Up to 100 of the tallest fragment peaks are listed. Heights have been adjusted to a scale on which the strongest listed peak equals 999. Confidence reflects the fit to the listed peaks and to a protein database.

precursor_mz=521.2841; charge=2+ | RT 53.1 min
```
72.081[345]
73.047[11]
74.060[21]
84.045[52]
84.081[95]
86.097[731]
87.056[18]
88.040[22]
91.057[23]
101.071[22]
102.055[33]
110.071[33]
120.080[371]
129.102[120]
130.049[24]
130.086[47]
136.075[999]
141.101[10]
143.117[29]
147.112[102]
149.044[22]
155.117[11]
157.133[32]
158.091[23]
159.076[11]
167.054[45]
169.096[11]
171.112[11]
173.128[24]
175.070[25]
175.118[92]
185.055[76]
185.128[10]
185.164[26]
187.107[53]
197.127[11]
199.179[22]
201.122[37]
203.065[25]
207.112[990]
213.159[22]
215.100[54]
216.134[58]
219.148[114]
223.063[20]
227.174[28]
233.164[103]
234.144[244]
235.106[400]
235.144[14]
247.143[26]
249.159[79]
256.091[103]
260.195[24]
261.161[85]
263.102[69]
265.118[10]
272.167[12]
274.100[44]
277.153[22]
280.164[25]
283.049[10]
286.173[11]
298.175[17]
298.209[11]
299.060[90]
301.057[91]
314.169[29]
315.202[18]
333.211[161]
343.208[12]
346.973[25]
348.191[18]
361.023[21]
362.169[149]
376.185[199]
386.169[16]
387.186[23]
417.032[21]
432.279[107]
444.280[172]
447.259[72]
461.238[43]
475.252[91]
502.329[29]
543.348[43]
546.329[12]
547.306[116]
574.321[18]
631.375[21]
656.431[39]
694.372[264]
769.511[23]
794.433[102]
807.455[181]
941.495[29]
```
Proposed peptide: AYLFDVVSK, firm
PTMs: none | Elemental formula: C50H76N10O14 | Theoretical neutral mass: 1040.5542 Da | Mass error: -0.6 ppm | Matched intensity: 75% | Bond coverage: 7 of 8 | Protein match: Ras-related GTP-binding protein (PHATRDRAFT_14103, B7G3E2) | Protein positions: 199-207 | Residues whose order the peaks leave open: A1-Y2
Peaks accounted for: 72.081 Imm-V | 84.081 Imm-K-NH3 | 86.097 Imm-L/I | 88.040 Imm-D | 120.080 Imm-F | 129.102 y1-H2O | 130.086 y1-NH3 | 136.075 Imm-Y | 147.112 y1 | 169.096 internal VS-H2O | 187.107 internal VS | 207.112 a2 | 215.100 internal DV | 216.134 y2-H2O | 233.164 internal LF-CO | 234.144 y2 | 235.106 b2 | 249.159 internal YL-CO | 261.161 internal LF | 263.102 internal FD | 277.153 internal YL | 286.173 internal VVS | 314.169 internal DVV | 315.202 y3-H2O | 333.211 y3 | 348.191 b3 | 362.169 internal FDV | 376.185 internal LFD | 432.279 y4 | 461.238 internal FDVV | 475.252 internal LFDV | 547.306 y5 | 694.372 y6 | 807.455 y7
Probably co-isolated: DSALLVPSLK, 2+, precursor 521.81. Ions: 203.065 b2 | 260.195 y2 | 274.100 b3 | 387.186 b4 | 444.280 y4 | 543.348 y5 | 656.431 y6 | 769.511 y7

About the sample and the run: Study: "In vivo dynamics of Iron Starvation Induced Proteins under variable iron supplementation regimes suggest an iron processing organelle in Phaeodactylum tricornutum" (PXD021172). The origin of the sample is Phaeodactylum tricornutum. Sample conditions: material: cells. Enzyme used for proteolysis: trypsin. MS used: Q Exactive Plus.